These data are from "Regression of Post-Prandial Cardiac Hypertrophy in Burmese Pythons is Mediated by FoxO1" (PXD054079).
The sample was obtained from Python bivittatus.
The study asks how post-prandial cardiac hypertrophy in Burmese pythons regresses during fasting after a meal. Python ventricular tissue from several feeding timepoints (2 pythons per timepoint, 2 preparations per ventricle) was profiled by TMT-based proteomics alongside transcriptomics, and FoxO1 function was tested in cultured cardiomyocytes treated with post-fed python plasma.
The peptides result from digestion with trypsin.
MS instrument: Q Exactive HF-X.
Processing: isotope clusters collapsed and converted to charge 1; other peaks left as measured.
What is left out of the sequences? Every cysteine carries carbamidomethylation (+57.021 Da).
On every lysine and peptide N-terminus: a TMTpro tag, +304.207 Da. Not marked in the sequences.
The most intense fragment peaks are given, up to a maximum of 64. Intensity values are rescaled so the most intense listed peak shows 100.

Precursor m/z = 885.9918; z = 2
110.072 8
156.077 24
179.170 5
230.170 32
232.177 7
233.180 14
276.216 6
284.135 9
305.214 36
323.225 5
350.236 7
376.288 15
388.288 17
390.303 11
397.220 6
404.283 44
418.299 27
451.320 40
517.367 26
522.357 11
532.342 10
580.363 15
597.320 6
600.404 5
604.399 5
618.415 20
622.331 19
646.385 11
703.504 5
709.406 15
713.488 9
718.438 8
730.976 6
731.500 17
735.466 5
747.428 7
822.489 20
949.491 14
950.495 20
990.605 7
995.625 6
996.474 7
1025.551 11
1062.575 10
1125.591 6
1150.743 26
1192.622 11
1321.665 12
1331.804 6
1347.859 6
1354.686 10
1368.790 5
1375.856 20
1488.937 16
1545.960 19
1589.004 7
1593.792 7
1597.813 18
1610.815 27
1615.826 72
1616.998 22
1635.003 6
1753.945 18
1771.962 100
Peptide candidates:
1) LNNTSDIEEK (0.99)
Mass error: +1.9 ppm
Share of listed intensity explained: 22%
Backbone bonds with an ion: 8 of 9
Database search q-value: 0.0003
From protein: Protein phosphatase 1 regulatory subunit (PPP1R12B, A0A9F5N2M2)
Protein positions: 497-506
Observed mass: 1769.969 Da
Stretches of unproven order: S5-D6
Peaks accounted for: 451.32 (y1), 305.21 (cleaved tag), 418.30 (b1), 822.49 (y4), 580.36 (y2), 709.41 (y3), 949.49 (b6), 390.30 (a1), 646.39 (b3), 1062.58 (b7), 532.34 (b2), 747.43 (b4), 1125.59 (y7)